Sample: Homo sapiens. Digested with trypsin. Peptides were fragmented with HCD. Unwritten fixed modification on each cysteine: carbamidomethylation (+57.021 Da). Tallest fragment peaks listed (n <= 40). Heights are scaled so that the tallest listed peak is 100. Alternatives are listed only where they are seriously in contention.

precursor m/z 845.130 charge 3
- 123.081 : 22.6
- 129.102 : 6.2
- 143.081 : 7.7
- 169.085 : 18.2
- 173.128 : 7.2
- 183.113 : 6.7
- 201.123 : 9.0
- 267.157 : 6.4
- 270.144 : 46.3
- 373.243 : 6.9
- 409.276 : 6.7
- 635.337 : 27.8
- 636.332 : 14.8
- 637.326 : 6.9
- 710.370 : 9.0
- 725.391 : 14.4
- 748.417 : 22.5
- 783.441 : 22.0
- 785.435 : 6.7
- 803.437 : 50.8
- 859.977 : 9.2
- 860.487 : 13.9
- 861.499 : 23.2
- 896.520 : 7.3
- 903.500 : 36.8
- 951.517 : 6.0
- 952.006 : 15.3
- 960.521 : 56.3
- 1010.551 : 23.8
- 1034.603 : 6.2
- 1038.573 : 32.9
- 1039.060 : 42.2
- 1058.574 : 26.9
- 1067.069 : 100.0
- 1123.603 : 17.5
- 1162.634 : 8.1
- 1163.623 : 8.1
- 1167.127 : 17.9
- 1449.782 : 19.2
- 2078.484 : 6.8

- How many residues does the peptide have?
  Length: 25 residues.

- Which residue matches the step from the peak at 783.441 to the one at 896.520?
  For a gap of 113.079, the match is leucine or isoleucine (L/I), with residue mass 113.084.

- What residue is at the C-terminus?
  R, that is, arginine.

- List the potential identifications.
  #1 LSSLGGVNSLGVSSLEHITHSLLGR	almost certain, 99%

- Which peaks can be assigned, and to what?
  1067.069 is y21^2, 960.521 is y18^2, 803.437 is y15^2, 270.144 is b3-H2O, 903.500 is y17^2, 1038.573 is y20^2, 1058.574 is y21-NH3^2, 783.441 is y7, 1449.782 is y13, 1167.127 is y23^2, 1123.603 is y22^2, 952.006 is y18-NH3^2, 725.391 is y13^2, 859.977 is y16^2, 710.370 is b8-H2O, 201.123 is b2, 1162.634 is y10, 896.520 is y8, 173.128 is a2, 183.113 is b2-H2O, 951.517 is y18-H2O^2

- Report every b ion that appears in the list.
  b2.

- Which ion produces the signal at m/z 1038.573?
  The ion y20^2 gives the peak at m/z 1038.573; it corresponds to the last 20 residues (GVNSLGVSSLEHITHSLLGR), charge 2+.

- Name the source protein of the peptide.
  Peroxisomal ATPase PEX1 (PEX1, O43933), residues 553 to 577.